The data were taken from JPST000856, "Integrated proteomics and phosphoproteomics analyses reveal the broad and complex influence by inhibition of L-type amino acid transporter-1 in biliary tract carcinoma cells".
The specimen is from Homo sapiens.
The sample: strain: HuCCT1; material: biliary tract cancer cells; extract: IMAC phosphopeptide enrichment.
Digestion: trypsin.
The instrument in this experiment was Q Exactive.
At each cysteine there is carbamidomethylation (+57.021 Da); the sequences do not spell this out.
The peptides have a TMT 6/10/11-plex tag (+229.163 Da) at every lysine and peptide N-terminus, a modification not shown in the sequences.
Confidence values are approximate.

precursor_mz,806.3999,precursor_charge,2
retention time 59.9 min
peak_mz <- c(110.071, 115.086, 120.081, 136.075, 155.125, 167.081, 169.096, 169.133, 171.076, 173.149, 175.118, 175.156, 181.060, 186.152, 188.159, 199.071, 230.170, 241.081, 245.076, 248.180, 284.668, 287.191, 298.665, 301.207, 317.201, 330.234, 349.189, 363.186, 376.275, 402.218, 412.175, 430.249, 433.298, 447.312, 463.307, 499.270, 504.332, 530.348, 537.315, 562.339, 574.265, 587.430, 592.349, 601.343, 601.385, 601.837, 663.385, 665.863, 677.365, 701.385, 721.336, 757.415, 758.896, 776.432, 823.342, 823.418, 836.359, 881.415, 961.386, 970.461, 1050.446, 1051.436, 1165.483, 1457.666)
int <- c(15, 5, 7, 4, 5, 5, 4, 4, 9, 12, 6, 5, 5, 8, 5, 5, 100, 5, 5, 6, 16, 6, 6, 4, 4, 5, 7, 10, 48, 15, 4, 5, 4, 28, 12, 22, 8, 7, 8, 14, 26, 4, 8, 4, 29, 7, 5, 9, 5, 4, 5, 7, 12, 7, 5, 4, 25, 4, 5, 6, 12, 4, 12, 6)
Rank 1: GDGDFDVDDAK [99%]
Precursor mass error: +1.4 ppm
Explained intensity: 46%
Taxon: Homo sapiens
Specificity: one end was not made by the enzyme
Residues whose order the peaks leave open: G3-D4
Interpreted peaks:
- imm F, 120.08
- tag ion, 230.17
- b1, 287.19
- y1, 376.28
- b2, 402.22
- y2, 447.31
- y3, 562.34
- b4, 574.27
- y4, 677.37
- b5, 721.34
- y5, 776.43
- b6, 836.36
- b8, 1050.45
- b9, 1165.48